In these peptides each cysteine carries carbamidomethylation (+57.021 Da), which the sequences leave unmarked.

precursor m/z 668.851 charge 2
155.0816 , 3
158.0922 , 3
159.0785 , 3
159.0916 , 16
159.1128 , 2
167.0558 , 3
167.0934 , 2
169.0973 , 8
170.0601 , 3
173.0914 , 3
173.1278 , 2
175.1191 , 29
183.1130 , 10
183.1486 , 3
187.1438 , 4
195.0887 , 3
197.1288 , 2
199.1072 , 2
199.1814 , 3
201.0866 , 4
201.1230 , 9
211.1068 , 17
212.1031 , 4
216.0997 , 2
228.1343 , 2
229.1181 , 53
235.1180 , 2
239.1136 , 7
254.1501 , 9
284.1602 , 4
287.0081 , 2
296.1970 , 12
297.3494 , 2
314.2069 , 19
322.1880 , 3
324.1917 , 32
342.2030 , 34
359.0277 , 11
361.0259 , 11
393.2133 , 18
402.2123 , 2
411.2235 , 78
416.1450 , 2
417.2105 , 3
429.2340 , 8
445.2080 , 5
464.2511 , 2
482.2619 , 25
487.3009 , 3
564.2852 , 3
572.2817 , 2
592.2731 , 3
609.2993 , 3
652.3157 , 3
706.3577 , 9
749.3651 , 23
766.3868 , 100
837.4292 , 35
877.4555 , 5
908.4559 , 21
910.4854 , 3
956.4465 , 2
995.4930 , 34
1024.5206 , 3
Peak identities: y6 = 766.39 | b4-H2O = 411.22 | b2 = 229.12 | y7 = 837.43 | b3 = 342.20 | y9 = 995.49 | b3-H2O = 324.19 | y1 = 175.12 | b5-H2O = 482.26 | y6-NH3 = 749.37 | y8 = 908.46 | a3 = 314.21 | b2-H2O = 211.11 | a2 = 201.12 | b4 = 429.23 | int. AP = 169.10 | int. PPSY = 445.21 | y2 = 322.19 | y1-NH3 = 158.09 | int. PPSYF = 592.27 | y5-NH3 = 652.32 | y4 = 572.28
Best hit: [+27.9949]-VTLSAAPPSYFR
Confidence: 0.90
Chemical formula: C62H93N15O18; Intensity explained: 73%; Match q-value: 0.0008; Measured neutral mass: 1335.687 Da; Stretches of unproven order: V1-T2, S9-Y10

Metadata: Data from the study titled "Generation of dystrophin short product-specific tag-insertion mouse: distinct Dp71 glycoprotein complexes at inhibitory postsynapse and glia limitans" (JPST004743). Sample organism: Mus musculus. Proteolysis: trypsin. The measurements used Q Exactive as the mass spectrometer and HCD for fragmentation.